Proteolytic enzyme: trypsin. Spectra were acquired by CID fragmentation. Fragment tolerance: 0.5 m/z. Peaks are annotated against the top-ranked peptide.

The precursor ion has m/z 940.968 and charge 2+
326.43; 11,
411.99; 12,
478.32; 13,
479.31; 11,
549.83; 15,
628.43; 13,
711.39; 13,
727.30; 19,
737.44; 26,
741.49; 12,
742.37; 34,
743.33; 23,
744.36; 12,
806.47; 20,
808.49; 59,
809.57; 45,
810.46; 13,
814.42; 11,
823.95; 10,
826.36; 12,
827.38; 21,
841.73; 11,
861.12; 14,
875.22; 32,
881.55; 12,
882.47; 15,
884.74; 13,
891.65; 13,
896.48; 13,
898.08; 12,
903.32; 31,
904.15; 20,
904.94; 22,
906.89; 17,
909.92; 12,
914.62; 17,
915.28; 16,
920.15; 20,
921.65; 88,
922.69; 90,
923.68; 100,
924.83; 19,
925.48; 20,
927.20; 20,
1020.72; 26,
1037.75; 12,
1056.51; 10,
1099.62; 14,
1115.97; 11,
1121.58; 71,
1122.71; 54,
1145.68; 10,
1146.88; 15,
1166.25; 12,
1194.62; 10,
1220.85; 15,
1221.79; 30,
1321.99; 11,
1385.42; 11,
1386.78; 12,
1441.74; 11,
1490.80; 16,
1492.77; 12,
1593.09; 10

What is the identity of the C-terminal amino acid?
Lysine, symbol K.

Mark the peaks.
478.32 = y4, 737.44 = y7, 808.49 = y8, 921.65 = y9, 1020.72 = y10, 1121.58 = y11, 1220.85 = y12, 1321.99 = y13, 1490.80 = b15, 742.37 = b7-H2O, 1056.51 = b10-NH3, 1386.78 = b14-NH3, 1122.71 = y11 isotope

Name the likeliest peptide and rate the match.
{"DTNDNTVTVIASTASPFK": "high, 99%"}

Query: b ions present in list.
b15.

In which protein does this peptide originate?
Threonine synthase (SAMN02745229_03734, A0A1M6EI46, Butyrivibrio fibrisolvens), residues 413 to 430.

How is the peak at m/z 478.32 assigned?
Peak at m/z 478.32, assigned y4: the last 4 residues (SPFK), charge 1+.

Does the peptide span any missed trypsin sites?
Zero missed sites.